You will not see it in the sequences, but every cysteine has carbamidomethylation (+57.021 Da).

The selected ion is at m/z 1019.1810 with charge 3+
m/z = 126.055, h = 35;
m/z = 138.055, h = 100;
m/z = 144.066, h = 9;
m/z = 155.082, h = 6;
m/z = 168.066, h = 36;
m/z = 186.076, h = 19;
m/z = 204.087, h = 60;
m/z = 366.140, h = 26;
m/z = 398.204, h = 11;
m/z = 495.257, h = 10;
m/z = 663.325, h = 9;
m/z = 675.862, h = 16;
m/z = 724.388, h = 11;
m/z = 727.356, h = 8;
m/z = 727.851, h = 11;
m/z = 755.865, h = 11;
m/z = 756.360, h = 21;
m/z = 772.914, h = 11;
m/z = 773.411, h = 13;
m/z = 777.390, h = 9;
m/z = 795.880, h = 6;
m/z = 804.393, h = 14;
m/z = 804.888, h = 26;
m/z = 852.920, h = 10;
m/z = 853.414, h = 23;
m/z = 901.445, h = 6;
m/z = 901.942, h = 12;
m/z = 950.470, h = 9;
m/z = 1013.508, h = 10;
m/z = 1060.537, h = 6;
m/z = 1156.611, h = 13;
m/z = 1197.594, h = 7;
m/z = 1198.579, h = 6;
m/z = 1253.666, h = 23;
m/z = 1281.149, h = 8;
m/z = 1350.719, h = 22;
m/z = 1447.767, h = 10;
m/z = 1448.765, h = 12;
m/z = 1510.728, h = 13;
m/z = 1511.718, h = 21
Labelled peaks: 155.082: int GP, 398.204: y(4), 495.257: y(5), 663.325: b(13)(2+), 675.862: y(14)(2+), 724.388: y(15)(2+), 727.851: b(14)(2+), 756.360: b(15)(2+), 772.914: y(16)(2+), 773.411: y(16)(2+) isotope, 777.390: y(8), 795.880: b(16)-H2O(2+), 804.888: b(16)(2+), 853.414: b(17)(2+), 901.942: b(18)(2+), 950.470: b(19)(2+), 1013.508: precursor-NH3(3+), 1060.537: b(11), 1156.611: y(12), 1197.594: b(12), 1253.666: y(13), 1281.149: b(26)(2+), 1350.719: y(14), 1447.767: y(15), 1448.765: y(15) isotope, 1511.718: b(15)
Proposed peptide: GRPQGPPQQGGHQQ(+0.98)GPPPPPPGKPQGPPPQG
Certainty: favoured, 75%
Runners-up: GRPQGPPQQGGHQ(+0.98)QGPPPPPPGKPQGPPPQG [outside chance, 10%]; something unlisted [outside chance, 15%]
Same sequence; the site is what is uncertain.
Source protein: Salivary acidic proline-rich phosphoprotein 1/2 (PRH1, P02810)
Measured neutral mass: 3054.521 Da

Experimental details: Derived from Homo sapiens. Sample conditions: material: stimulated saliva; extract: LysC and trypsin digest; method: nano-LC C18 reversed phase, Q Exactive HF, top12 DDA HCD. Fragmentation by HCD.